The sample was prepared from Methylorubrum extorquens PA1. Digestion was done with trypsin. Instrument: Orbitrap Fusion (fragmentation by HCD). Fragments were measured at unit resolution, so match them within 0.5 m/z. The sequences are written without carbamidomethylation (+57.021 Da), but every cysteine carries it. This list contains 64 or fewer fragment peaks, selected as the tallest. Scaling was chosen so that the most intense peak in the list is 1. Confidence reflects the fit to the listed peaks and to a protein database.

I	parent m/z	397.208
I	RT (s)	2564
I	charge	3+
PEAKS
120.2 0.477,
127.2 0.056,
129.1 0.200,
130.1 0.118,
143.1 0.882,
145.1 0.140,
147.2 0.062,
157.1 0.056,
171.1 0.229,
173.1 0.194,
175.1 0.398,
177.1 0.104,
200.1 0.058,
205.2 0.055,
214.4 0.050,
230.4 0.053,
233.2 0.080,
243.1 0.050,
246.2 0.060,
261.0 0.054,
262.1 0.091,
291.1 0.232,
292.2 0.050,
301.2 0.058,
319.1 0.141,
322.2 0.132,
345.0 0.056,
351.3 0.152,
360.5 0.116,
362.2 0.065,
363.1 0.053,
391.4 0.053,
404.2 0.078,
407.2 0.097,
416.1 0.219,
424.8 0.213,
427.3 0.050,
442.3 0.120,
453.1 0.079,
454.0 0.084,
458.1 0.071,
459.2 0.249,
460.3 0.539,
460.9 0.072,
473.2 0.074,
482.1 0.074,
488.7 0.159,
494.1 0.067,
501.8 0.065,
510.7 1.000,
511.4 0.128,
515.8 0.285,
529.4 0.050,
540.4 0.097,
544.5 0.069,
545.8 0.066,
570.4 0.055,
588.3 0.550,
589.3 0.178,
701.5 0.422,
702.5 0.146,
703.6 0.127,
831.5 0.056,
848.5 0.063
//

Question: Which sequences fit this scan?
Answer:
- VAGGGFIEHFR	near certain, 99%

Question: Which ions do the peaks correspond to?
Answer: 510.7 -> y9²⁺, 143.1 -> a2, 588.3 -> y4, 120.2 -> imm F, 701.5 -> y5, 175.1 -> y1, 459.2 -> y3, 171.1 -> b2, 424.8 -> y6²⁺, 589.3 -> y4 isotope, 351.3 -> y5²⁺, 702.5 -> y5 isotope, 322.2 -> y2, 545.8 -> y10²⁺, 848.5 -> y6, 200.1 -> a3, 157.1 -> y1-H2O

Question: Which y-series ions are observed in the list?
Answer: y1, y2, y3, y4, y5, y6, y9 and y10.

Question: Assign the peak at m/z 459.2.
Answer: m/z 459.2 is labelled y3, which refers to the last 3 residues (HFR), charge 1+.

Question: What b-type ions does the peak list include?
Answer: b2.